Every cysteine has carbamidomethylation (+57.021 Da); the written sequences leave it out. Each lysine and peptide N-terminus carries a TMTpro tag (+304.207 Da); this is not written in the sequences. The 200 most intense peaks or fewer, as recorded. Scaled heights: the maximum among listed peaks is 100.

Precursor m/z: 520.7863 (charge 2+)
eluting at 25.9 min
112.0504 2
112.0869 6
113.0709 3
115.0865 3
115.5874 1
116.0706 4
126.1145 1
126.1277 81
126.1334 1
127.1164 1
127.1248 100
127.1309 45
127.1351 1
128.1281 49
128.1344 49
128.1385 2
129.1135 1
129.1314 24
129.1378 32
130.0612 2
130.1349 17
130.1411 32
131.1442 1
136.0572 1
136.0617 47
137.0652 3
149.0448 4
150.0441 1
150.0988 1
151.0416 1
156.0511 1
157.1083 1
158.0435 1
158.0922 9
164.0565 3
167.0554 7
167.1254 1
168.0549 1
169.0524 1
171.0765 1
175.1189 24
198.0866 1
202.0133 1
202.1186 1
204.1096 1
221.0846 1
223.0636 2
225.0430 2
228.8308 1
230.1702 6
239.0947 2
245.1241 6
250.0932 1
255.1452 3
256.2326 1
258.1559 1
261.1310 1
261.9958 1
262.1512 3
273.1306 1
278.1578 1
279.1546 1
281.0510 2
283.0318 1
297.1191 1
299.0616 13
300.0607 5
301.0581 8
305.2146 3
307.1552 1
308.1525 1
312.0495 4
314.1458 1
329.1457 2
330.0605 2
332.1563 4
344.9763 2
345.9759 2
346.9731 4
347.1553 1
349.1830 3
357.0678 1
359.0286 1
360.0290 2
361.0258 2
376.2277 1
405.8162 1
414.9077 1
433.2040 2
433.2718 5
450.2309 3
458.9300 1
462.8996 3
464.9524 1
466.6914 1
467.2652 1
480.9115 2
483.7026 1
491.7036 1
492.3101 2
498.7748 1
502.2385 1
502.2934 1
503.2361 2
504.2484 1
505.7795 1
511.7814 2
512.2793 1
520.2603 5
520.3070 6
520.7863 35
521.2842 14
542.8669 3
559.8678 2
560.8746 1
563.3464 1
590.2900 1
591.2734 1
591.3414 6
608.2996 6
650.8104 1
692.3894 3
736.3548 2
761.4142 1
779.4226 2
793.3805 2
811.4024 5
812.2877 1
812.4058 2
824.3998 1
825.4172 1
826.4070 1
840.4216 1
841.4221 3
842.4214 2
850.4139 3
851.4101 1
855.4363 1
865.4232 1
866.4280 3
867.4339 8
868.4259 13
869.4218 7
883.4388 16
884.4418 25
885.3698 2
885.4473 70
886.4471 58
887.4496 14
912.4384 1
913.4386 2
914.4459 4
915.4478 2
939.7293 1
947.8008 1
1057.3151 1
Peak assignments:
Imm-R-NH3	112.0869
reporter ion	126.1277
reporter ion	126.1334
reporter ion	127.1248
reporter ion	127.1309
reporter ion	127.1351
reporter ion	128.1281
reporter ion	128.1344
reporter ion	128.1385
Imm-R	129.1135
reporter ion	129.1314
reporter ion	129.1378
reporter ion	130.1349
reporter ion	130.1411
reporter ion	131.1442
y1-H2O	157.1083
y1-NH3	158.0922
y1	175.1189
y2-NH3	245.1241
y2	262.1512
tag ion	305.2146
y3-NH3	332.1563
y3	349.1830
y4-NH3	433.2040
b1	433.2718
y4	450.2309
a2	492.3101
b2-H2O	502.2934
parent-H2O^2	511.7814
parent-H2O^2 13C	512.2793
parent^2	520.7863
parent^2 13C	521.2842
a3	563.3464
y6-H2O	590.2900
y6-NH3	591.2734
b3	591.3414
y6	608.2996
b4	692.3894
b5-H2O	761.4142
b5	779.4226
Suggested sequence: QSATSSR
Estimated probability: 0.99
PTMs: only the fixed ones | Chemical formula: C35[13C]7H74N12[15N]2O16 | Theoretical neutral mass: 1039.5583 Da | Error: -0.2 ppm | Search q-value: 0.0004 | Source protein: Unconventional myosin-XVIIIb (MYO18B, Q8IUG5) | Residues: 2146-2152 | Organism: Homo sapiens | Observed mass: 1039.558 Da | Residues whose order the peaks leave open: S2-A3

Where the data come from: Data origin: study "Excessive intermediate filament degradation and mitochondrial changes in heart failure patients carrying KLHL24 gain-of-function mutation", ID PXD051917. Sample origin: Homo sapiens. The digest was prepared with trypsin. Spectra were acquired by HCD fragmentation; the instrument was Orbitrap Exploris 480.